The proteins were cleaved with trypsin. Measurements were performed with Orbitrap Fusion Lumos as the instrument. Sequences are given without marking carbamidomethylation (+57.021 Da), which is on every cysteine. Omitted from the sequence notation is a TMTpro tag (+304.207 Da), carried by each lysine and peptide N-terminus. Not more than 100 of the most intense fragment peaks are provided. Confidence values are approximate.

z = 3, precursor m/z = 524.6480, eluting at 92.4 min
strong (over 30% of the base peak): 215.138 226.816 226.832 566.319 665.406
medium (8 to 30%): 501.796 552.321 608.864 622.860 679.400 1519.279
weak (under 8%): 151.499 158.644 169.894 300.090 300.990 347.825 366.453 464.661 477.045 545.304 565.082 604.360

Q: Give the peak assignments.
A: y2 +PV (215.138), b3 +IAD (604.360), b6²⁺ +EIR (501.796), b7²⁺ +E (566.319), b8²⁺ +L (622.860), b9²⁺ +L (679.400)

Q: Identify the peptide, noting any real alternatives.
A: IADEIRELLPV
Probability correct: 0.99
Runners-up: none found